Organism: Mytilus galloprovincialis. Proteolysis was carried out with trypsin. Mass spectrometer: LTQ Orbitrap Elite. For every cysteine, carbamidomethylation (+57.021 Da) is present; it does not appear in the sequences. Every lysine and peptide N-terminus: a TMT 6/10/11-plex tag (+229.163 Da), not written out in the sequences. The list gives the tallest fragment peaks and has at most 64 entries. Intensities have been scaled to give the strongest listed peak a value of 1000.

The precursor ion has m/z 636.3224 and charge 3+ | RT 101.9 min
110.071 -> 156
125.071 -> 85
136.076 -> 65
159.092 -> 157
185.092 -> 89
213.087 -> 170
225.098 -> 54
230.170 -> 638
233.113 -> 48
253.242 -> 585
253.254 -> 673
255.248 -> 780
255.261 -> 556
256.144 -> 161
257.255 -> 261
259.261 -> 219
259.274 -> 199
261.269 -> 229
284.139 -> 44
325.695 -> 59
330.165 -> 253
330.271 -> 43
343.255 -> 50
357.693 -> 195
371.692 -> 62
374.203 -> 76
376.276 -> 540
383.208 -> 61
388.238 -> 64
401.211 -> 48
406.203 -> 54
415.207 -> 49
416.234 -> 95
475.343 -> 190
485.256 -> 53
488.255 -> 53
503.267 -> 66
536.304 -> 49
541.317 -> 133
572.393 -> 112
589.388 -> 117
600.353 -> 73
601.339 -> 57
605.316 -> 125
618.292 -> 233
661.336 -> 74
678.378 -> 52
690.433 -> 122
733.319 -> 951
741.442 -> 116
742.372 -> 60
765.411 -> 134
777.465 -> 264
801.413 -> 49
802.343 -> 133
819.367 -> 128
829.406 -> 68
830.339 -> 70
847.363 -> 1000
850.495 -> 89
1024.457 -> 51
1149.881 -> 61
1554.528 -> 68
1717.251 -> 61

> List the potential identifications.
1. GESDDNPWSTNVK, almost certain, 99%

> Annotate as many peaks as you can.
376.276 y1, 475.343 y2, 589.388 y3, 690.433 y4, 777.465 y5, 416.234 b2, 503.267 b3, 618.292 b4, 733.319 b5, 847.363 b6, 485.256 b3-18, 830.339 b6-17, 388.238 a2, 819.367 a6, 159.092 Imm-W, 230.170 intact tag

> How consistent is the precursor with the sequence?
Taking 636.3231 as the calculated m/z, the error equals -1.1 ppm.

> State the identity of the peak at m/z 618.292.
The signal at m/z 618.292 corresponds to b4, namely the first 4 residues (GESD), charge 1+.